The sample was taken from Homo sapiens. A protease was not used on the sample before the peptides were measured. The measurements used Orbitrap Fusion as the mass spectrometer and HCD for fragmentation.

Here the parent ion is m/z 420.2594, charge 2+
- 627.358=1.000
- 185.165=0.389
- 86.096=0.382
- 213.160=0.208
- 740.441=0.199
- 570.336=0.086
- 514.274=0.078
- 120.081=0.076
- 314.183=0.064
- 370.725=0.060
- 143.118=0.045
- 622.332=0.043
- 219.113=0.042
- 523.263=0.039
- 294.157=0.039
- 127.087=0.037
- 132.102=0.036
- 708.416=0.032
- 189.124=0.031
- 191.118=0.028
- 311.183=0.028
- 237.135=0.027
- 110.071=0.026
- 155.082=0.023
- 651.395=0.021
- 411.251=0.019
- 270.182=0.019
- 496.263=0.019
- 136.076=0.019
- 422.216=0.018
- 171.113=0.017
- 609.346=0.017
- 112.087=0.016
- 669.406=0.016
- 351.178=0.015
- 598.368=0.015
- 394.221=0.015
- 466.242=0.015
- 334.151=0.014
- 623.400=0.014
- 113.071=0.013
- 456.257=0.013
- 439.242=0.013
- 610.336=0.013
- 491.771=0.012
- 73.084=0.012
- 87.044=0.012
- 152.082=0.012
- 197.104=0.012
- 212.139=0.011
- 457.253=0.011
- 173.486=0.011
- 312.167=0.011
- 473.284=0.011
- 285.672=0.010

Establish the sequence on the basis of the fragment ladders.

From precursor m/z 420.2594 and charge 2+, the neutral mass comes to 838.504 Da.

From the C-terminus, the y series, with water plus one proton (19.018) as its origin:
y1 132.102: +113.084 = L/I
y2 189.124: +57.022 = G
y(n) 473.284: +284.160 = a gap that could be Q + R
y(n) 570.336: +97.052 = P
y(n) 627.358: +57.022 = G
y(n) 740.441: +113.083 = L/I
MH+ exceeds the last y ion by 99.07, corresponding to V

The b ladder begins at 1.007 (a proton) and is read from the N-terminus:
b2 213.160: +212.153 = a gap that could be L/I + V
b3 270.182: +57.022 = G
b(n) 651.395: +381.213 = a stretch that the mass alone does not identify
b(n) 708.416: +57.021 = G
Delta mass, final b ion to full peptide (MH+ minus water): 113.08 = L/I

Partial sequence: VLGP[gap 284.160]GL. Read L as L or I.

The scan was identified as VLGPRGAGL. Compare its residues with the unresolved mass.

284.160 = RGA (calculated 284.160)
The whole peptide comes to 838.502 Da, against 838.504 measured.

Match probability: 0.99
Fragment ions: 86.096 -> imm. L/I; 112.087 -> imm. R-NH3; 127.087 -> int(GP-CO); 132.102 -> y1; 155.082 -> int(GP); 171.113 -> y2-H2O; 185.165 -> a2; 189.124 -> y2; 213.160 -> b2; 270.182 -> b3; 285.672 -> y6++; 311.183 -> int(GPR); 314.183 -> y7++; 370.725 -> y8++; 411.251 -> prec-H2O++; 439.242 -> int(PRGAG); 456.257 -> y5-NH3; 473.284 -> y5; 570.336 -> y6; 610.336 -> y7-NH3; 623.400 -> a7; 627.358 -> y7; 651.395 -> b7; 708.416 -> b8; 740.441 -> y8